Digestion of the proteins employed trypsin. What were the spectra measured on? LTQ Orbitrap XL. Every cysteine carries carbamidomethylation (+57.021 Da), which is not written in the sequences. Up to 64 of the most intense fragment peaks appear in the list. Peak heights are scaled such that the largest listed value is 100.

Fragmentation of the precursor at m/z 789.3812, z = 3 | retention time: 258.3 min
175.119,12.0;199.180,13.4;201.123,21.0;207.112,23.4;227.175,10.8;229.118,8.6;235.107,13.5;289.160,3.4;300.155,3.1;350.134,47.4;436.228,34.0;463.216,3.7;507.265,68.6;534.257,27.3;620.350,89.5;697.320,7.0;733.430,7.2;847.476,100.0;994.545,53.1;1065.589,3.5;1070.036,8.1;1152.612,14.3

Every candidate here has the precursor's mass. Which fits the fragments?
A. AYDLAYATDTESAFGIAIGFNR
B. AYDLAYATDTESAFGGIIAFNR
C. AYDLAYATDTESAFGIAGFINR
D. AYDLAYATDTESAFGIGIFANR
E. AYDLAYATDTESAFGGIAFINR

AYDLAYATDTESAFGGIIAFNR, labeled B. Matching the b and y ions to the spectrum gives 12 for A, 15 for B, 11 for C, 13 for D and 13 for E.

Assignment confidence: 99%
Ions assigned:
847.476 → y8
620.350 → y5
507.265 → y4
994.545 → y9
350.134 → b3
436.228 → y3
534.257 → b5
207.112 → a2
201.123 → DL-CO internal
1152.612 → y11
235.107 → b2
199.180 → II-CO internal
175.119 → y1
227.175 → II internal
229.118 → DL internal
733.430 → y6
697.320 → b6
463.216 → b4
1065.589 → y10
289.160 → y2
300.155 → DLA internal